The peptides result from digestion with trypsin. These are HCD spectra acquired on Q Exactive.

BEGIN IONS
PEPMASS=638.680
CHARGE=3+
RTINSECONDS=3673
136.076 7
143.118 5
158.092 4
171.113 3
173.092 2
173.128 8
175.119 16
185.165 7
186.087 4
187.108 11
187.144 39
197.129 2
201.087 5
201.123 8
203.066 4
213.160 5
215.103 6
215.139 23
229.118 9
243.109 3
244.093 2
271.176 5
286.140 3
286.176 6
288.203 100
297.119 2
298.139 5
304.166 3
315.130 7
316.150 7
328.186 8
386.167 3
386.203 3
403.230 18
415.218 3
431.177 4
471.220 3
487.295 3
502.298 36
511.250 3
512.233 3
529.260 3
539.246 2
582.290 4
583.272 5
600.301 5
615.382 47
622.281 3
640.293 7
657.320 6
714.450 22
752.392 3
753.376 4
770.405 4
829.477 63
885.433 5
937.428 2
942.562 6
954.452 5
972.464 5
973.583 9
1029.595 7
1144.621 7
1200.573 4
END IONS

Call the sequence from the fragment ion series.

Precursor m/z 638.680, charge 3+, neutral mass 1913.018 Da.

y series, read from the C-terminus, starting from water plus a proton (19.018):
y1 175.119: +156.101 = R
y2 288.203: +113.084 = L/I
y3 403.230: +115.027 = D
y4 502.298: +99.068 = V
y5 615.382: +113.084 = L/I
y6 714.450: +99.068 = V
y7 829.477: +115.027 = D
y8 942.562: +113.085 = L/I
y9 1029.595: +87.033 = S
y10 1144.621: +115.026 = D
The whole peptide (MH+) lies 769.40 above the last y ion, matching an unread stretch

Beginning at a proton (1.007), read the b ions from the N-terminus:
b2 215.139: +214.132 = a gap consistent with L/I + T
b3 286.176: +71.037 = A
b4 415.218: +129.042 = E
b5 529.260: +114.042 = N
b6 600.301: +71.041 = A
b7 657.320: +57.019 = G
b8 770.405: +113.085 = L/I
b9 885.433: +115.028 = D
b10 972.464: +87.031 = S
b12 1200.573: +228.109 = a gap consistent with D + L/I, or E + V, or M + P

From these steps alone: {214.132}AENAGLDSLDVLVDLR. L stands for leucine or isoleucine, which have the same mass.

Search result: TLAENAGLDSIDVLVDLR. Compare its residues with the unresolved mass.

Gap 214.132 -> TL (214.132)
The peptide's calculated mass is 1913.011 Da.

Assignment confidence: 99%
Marked peaks: 143.118 [internal GL-CO], 158.092 [y1-NH3], 171.113 [internal GL], 173.092 [internal AE-CO], 173.128 [internal SI-CO], 175.119 [y1], 185.165 [internal VL-CO], 186.087 [internal NA], 187.108 [internal DV-CO], 187.144 [a2], 197.129 [b2-H2O], 201.087 [internal AE], 201.123 [internal SI], 203.066 [internal DS], 213.160 [internal VL], 215.103 [internal DV], 215.139 [b2], 229.118 [internal LD], 243.109 [internal NAG], 244.093 [internal EN], 271.176 [y2-NH3], 286.140 [internal GLD], 286.176 [b3], 288.203 [y2], 297.119 [internal AEN-H2O], 298.139 [internal LDS-H2O], 315.130 [internal AEN], 316.150 [internal LDS], 328.186 [internal IDV], 386.167 [internal AENA], 386.203 [y3-NH3], 403.230 [y3], 415.218 [b4], 431.177 [internal DSID], 502.298 [y4], 511.250 [b5-H2O], 512.233 [b5-NH3], 529.260 [b5], 582.290 [b6-H2O], 583.272 [b6-NH3], 600.301 [b6], 615.382 [y5], 640.293 [b7-NH3], 657.320 [b7], 714.450 [y6], 752.392 [b8-H2O], 753.376 [b8-NH3], 770.405 [b8], 829.477 [y7], 885.433 [b9], 942.562 [y8], 954.452 [b10-H2O], 972.464 [b10], 1029.595 [y9], 1144.621 [y10], 1200.573 [b12]